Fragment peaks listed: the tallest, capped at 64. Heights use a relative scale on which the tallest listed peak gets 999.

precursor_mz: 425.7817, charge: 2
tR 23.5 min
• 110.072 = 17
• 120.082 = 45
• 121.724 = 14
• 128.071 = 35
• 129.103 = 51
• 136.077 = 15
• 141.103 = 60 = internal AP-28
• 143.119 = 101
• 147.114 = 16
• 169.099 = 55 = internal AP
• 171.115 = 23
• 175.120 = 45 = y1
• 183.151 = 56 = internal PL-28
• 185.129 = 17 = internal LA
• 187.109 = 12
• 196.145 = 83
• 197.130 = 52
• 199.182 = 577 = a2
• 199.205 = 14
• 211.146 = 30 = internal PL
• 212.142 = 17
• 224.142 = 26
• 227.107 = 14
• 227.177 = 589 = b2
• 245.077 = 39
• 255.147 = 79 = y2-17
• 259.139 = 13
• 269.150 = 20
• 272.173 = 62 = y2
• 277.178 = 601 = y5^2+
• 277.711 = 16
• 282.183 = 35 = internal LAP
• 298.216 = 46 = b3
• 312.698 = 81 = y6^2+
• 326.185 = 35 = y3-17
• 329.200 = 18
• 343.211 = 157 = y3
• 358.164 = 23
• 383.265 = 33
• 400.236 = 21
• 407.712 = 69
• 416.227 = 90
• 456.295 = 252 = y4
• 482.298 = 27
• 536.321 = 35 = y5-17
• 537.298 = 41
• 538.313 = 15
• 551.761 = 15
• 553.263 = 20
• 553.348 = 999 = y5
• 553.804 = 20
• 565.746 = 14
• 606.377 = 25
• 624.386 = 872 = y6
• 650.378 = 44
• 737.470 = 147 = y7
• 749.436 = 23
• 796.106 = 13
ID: LLAPLAPR - almost certain, 99%
Formula: C40H71N11O9
Calculated monoisotopic mass: 849.5436 Da
Mass error: +6.1 ppm
Matched intensity: 81%
Cleavages seen: 7 of 7
Precursor neutral mass: 849.549 Da
Residues the ladder does not order: none

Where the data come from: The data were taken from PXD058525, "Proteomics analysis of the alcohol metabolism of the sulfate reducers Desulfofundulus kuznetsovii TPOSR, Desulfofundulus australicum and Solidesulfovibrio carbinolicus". Experimental condition: material: cells; genotype: wild type; treatment: electron donor: methanol; dose: 20 mM; medium: sulfate basal medium with cobalt and vitamin B12; time: mid-exponential phase. Digestion of the proteins employed trypsin. Recorded with HCD fragmentation (instrument: Orbitrap Exploris 480).